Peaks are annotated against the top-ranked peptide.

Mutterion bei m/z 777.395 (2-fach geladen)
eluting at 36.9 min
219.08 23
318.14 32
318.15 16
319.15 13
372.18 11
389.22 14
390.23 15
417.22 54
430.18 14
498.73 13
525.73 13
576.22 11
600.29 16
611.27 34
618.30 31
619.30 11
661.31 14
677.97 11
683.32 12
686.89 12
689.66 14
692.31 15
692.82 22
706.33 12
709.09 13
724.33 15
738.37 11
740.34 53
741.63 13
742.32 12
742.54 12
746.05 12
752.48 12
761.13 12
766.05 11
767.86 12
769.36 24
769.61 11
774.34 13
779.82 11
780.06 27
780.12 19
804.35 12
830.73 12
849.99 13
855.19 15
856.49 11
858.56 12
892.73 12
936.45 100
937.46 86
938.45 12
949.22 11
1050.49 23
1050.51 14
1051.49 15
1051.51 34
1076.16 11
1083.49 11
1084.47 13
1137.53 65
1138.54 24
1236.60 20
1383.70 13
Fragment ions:
b3: 318.14
a4: 389.22
b4: 417.22
y9 2+: 525.73
b6-H2O: 600.29
y5: 611.27
b6: 618.30
b6 iso1: 619.30
y12 2+: 692.31
y6: 740.34
y8: 936.45
y9: 1050.49
y10: 1137.53
y10 iso1: 1138.54
y11: 1236.60
y12: 1383.70
Hits:
1. VAFVSNPVETSFEK - 0.99
Theoretical neutral mass: 1552.7773 Da | Backbone bonds with an ion: 7 of 13 | Source protein: Photosystem I P700 chlorophyll a apoprotein A1 (psaA, P19430) | Position in protein: 15-28

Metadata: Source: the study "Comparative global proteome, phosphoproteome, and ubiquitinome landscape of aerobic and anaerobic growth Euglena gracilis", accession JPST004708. This one is from Euglena gracilis. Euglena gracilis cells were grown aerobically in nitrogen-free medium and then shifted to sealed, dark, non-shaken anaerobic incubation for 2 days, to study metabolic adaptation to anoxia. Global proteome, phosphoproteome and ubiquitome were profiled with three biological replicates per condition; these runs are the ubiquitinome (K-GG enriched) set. Sample details: strain: NIES-48; material: cells; treatment: anaerobic (sealed, dark, no shaking, 2 days); medium: nitrogen-free modified Cramer-Myers medium pH 3.5; extract: K-epsilon-GG ubiquitin remnant peptide enrichment; method: timsTOF HT, 60 min gradient, DDA. Proteins were subjected to digestion with trypsin. Fragments were measured at unit resolution, so match them within 0.5 m/z.